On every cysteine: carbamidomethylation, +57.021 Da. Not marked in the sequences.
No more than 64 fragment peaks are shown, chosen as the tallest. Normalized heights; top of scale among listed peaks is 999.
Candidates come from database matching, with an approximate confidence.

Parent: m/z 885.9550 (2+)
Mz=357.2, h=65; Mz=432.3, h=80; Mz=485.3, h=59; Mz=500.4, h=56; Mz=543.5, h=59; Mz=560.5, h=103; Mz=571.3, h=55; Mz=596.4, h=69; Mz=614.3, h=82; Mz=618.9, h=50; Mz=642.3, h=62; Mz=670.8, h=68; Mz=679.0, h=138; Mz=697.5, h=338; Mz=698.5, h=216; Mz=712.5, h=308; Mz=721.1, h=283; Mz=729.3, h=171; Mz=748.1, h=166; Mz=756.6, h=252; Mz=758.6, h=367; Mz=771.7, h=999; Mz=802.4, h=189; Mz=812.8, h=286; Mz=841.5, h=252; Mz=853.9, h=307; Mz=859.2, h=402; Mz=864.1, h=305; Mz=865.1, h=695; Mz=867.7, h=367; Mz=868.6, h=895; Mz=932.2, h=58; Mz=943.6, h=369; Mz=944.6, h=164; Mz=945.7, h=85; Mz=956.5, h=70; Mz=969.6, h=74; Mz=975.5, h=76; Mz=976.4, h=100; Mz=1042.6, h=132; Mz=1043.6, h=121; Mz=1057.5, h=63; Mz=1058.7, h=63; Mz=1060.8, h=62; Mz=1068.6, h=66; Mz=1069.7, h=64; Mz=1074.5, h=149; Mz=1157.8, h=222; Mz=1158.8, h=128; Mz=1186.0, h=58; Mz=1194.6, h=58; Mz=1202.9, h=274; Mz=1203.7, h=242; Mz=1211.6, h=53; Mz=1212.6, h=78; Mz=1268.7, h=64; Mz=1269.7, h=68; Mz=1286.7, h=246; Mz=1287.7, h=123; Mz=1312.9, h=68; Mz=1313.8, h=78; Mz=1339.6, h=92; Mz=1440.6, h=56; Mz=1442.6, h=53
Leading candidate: [Delta:H(2)C(2)]-NDTKEDVFVHQTAIK
Estimated confidence: 80%
Other contenders: none
Neutral mass: 1769.895 Da
Matched peaks:
b3 357.2
y4 432.3
b4 485.3
y5-NH3 543.5
y5 560.5
b5-H2O 596.4
b5 614.3
y6 697.5
b12²⁺ 721.1
b6 729.3
b13²⁺ 756.6
y13²⁺ 758.6
y8 943.6
y8 13C 944.6
b8 975.5
y9 1042.6
b9-NH3 1057.5
b9 1074.5
y10 1157.8
y10 13C 1158.8
b10-NH3 1194.6
b10 1211.6
y11-H2O 1268.7
y11-NH3 1269.7
y11 1286.7
y11 13C 1287.7
b11 1339.6
b12 1440.6

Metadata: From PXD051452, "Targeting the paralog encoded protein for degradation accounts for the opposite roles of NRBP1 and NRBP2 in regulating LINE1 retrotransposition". The material is from Homo sapiens. The study asks how the paralogous pseudokinases NRBP1 and NRBP2 regulate LINE1 retrotransposition. Endogenous NRBP1/2 was immunoprecipitated from MCF-7 cells with an antibody recognising both proteins and compared with a normal rabbit IgG control, in three replicates, to define the interactome. Sample details: strain: MCF-7; material: cells; extract: immunoprecipitate, in-gel trypsin digest. Cleavage enzyme: trypsin. The fragment scans are low resolution (about ±0.5 m/z).